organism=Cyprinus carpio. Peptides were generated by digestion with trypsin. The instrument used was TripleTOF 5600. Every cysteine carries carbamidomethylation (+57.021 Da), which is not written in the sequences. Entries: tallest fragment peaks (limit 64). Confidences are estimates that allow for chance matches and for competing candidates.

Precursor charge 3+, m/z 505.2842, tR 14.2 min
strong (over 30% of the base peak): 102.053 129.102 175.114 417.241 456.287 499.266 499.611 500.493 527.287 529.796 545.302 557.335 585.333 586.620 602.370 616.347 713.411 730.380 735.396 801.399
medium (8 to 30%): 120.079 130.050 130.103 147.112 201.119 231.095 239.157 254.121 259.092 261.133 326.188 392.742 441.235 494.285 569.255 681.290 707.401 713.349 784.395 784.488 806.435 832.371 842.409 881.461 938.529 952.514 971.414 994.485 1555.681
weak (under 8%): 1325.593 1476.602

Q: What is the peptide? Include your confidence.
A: {"VRSLEKANAQLER": "confident"}

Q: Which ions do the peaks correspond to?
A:
- 120.08: b2-NH3²⁺
- 326.19: b3-NH3
- 392.74: b7²⁺
- 417.24: y3
- 456.29: b4
- 499.61: parent-NH3³⁺
- 527.29: y4-H2O
- 545.30: y4
- 557.34: a5
- 585.33: b5
- 616.35: y5
- 713.35: y6-NH3
- 730.38: y6
- 784.40: y7-NH3
- 952.51: b9-NH3

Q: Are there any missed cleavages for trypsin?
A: Missed after R2 and K6; count 2.

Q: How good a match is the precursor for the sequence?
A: The calculated m/z comes out at 505.2864, for an error of -4.3 ppm.

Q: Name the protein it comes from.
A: IF rod domain-containing protein (LOC109047310, A0A8C2BDE3), residues 98 to 110.

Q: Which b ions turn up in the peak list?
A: b4, b5 and b7.